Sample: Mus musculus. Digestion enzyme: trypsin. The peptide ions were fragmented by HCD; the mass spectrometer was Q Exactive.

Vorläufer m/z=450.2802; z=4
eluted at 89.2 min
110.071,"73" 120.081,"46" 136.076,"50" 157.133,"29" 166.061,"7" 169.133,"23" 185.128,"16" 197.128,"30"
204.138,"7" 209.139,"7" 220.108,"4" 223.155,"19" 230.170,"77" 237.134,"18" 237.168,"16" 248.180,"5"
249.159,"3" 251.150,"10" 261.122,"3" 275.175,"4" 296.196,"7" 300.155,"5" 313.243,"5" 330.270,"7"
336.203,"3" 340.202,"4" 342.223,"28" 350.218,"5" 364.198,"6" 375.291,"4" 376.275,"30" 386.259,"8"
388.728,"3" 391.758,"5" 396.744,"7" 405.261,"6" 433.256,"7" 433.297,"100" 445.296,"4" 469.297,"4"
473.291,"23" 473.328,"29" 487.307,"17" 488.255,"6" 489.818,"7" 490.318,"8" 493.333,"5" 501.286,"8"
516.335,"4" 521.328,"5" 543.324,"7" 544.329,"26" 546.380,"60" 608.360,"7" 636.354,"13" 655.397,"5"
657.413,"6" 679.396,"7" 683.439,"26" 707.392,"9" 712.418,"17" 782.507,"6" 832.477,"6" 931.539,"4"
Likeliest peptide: LADK[+229.1629]YPVVHIGK[+229.1629] (99%)
PTMs: a TMT 6/10/11-plex tag on K4 and a TMT 6/10/11-plex tag on K12; Elemental formula: C79[13C]8H142N18[15N]2O20; Calculated mass: 1797.0918 Da; Precursor mass error: -0.1 ppm; Protein match: Procollagen-lysine,2-oxoglutarate 5-dioxygenase 2 (Plod2, Q9R0B9); Stretches of unproven order: L1-A2, P6-V7
Peak identities: 110.071 is H immonium; 136.076 is Y immonium; 157.133 is a2+; 169.133 is PV-CO internal; 185.128 is b2+; 197.128 is PV internal; 209.139 is VH-CO internal; 223.155 is HI-CO internal; 230.170 is intact tag; 237.134 is VH internal; 251.150 is HI internal; 261.122 is YP internal; 296.196 is PVV internal; 300.155 is b3+; 336.203 is VVH internal; 342.223 is y4++; 350.218 is VHI internal; 376.275 is y1+; 391.758 is y5++; 433.256 is PVVH internal; 433.297 is y2+; 445.296 is DK[+229.1629]-CO internal; 473.291 is DK[+229.1629] internal; 489.818 is y7++; 490.318 is y7++ 13C; 493.333 is K[+229.1629]Y-CO internal; 521.328 is K[+229.1629]Y internal; 544.329 is ADK[+229.1629] internal; 546.380 is y3+; 636.354 is DK[+229.1629]Y internal; 657.413 is b4+; 683.439 is y4+; 707.392 is ADK[+229.1629]Y internal; 782.507 is y5+